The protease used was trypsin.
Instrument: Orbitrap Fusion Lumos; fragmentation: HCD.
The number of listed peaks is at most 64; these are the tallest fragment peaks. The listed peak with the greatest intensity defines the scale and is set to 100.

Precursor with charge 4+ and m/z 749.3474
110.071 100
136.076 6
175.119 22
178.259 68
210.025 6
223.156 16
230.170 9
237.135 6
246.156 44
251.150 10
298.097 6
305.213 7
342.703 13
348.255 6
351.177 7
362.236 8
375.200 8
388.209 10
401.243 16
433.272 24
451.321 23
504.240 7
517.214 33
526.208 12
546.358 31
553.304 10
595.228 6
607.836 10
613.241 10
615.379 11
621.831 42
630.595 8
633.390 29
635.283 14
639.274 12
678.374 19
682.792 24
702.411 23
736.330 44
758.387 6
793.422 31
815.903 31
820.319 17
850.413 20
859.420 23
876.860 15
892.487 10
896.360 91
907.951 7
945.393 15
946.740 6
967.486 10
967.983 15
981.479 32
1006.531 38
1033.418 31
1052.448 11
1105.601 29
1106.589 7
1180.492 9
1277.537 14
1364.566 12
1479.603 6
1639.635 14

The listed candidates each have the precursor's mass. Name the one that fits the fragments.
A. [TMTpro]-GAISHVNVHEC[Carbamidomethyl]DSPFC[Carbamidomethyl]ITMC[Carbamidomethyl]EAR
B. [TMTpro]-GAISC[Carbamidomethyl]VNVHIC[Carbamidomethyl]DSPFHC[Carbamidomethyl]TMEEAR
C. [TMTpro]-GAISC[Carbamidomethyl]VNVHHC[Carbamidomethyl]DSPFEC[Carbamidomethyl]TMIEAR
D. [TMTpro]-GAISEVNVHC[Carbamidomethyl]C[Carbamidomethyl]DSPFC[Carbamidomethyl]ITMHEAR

B, namely [TMTpro]-GAISC[Carbamidomethyl]VNVHIC[Carbamidomethyl]DSPFHC[Carbamidomethyl]TMEEAR. The b and y ion matches total 7 for A, 35 for B, 15 for C and 8 for D.

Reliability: very strong
Ion assignments:
m/z 110.07: H immonium
m/z 896.36: y7
m/z 246.16: y2
m/z 736.33: y6
m/z 621.83: b9^2+
m/z 1006.53: b7
m/z 517.21: y8^2+
m/z 981.48: b15^2+
m/z 546.36: b3
m/z 1033.42: y8
m/z 815.90: b12^2+
m/z 793.42: b5
m/z 1105.60: b8
m/z 633.39: b4
m/z 682.79: y11^2+
m/z 433.27: b2
m/z 859.42: b13^2+
m/z 175.12: y1
m/z 850.41: b13-18^2+
m/z 678.37: b10^2+
m/z 820.32: y13^2+
m/z 223.16: internal HI-28
m/z 876.86: y14^2+
m/z 945.39: y15^2+
m/z 635.28: y5
m/z 1639.64: y13
m/z 1277.54: y10
m/z 639.27: y10^2+
m/z 526.21: internal HIC[Carbamidomethyl]D
m/z 1364.57: y11
m/z 615.38: b4-18
m/z 892.49: b6
m/z 251.15: internal HI
m/z 1180.49: y9
m/z 375.20: y3
m/z 630.60: y15^3+
m/z 362.24: b1
m/z 504.24: y4
m/z 305.21: cleaved tag
m/z 907.95: b14^2+
m/z 351.18: internal NVH
m/z 298.10: internal HC[Carbamidomethyl]
m/z 1479.60: y12
m/z 237.14: internal VH
m/z 758.39: b11^2+